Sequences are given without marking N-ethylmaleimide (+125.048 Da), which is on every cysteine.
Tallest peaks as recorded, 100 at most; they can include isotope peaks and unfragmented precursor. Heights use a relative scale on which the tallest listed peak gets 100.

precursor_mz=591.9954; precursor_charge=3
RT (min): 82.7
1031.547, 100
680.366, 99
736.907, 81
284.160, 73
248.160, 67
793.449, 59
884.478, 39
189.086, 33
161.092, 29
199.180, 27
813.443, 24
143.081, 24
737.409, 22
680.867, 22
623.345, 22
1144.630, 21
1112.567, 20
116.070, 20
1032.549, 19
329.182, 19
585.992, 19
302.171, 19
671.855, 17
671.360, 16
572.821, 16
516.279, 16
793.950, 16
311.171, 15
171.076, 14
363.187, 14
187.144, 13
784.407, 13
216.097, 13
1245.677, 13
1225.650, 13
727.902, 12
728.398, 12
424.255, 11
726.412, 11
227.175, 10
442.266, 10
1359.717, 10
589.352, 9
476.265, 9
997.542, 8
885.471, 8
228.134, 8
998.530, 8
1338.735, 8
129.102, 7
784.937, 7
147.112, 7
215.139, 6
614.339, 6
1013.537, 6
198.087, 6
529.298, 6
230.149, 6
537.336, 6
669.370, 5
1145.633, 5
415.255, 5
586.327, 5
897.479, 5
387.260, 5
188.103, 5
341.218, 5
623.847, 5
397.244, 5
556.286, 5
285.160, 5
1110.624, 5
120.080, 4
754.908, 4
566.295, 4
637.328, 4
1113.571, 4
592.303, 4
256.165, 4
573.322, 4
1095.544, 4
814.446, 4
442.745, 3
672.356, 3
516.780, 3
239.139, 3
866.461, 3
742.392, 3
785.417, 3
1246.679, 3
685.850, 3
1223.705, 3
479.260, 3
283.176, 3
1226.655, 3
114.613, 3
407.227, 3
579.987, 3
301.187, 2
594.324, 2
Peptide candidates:
1) STLINTIFASHLIDTK [very high]
Modified residues: none | Monoisotopic mass: 1772.9672 Da | Error: -1.6 ppm | Intensity explained: 86% | Cleavages seen: 14 of 15 | Residues whose order the peaks leave open: S1-T2
Ion assignments: y(2)-17^2 116.070, immonium F 120.080, y(1)-18 129.102, y(1) 147.112, a(2) 161.092, b(2)-18 171.076, int(TL-28) 187.144, int(NT-28) 188.103, b(2) 189.086, int(NT-18) 198.087, int(LI-28) 199.180, int(TL) 215.139, int(NT) 216.097, int(LI) 227.175, int(IN) 228.134, y(2)-18 230.149, y(2) 248.160, b(3)-18 284.160, b(3)-18 isotope 285.160, b(3) 302.171, int(INT-18) 311.171, int(INT) 329.182, int(LIN) 341.218, y(3) 363.187, a(4) 387.260, b(4)-18 397.244, y(7)^2 407.227, b(4) 415.255, int(TLIN) 442.266, y(8)^2 442.745, y(4) 476.265, int(HLID) 479.260, y(9)^2 516.279, y(9)^2 isotope 516.780, b(5) 529.298, y(10)^2 572.821, y(10)^2 isotope 573.322, p-18^3 585.992, p-18^3 isotope 586.327, y(5) 589.352, y(11)-18^2 614.339, y(11)^2 623.345, y(11)^2 isotope 623.847, y(12)-18^2 671.360, y(12)-17^2 671.855, y(12)-17^2 isotope 672.356, y(12)^2 680.366, y(12)^2 isotope 680.867, y(6) 726.412, y(13)-18^2 727.902, y(13)-18^2 isotope 728.398, y(13)^2 736.907, y(13)^2 isotope 737.409, b(14)-18^2 754.908, y(14)-17^2 784.937, y(14)^2 793.449, y(14)^2 isotope 793.950, y(7) 813.443, y(7) isotope 814.446, y(8) 884.478, y(9)-18 1013.537, y(9) 1031.547, y(9) isotope 1032.549, y(10) 1144.630, y(10) isotope 1145.633, y(11) 1245.677, y(11) isotope 1246.679, y(12) 1359.717

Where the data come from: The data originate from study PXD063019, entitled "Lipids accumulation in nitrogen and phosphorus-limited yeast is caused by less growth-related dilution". Organisms in this study: Yarrowia lipolytica and Rhodotorula toruloides. Experimental condition: strain: IFO0880; material: cells; method: label-free data-dependent acquisition, Orbitrap Fusion Lumos. Proteins were cut into peptides with trypsin. Note that fragmentation was by HCD.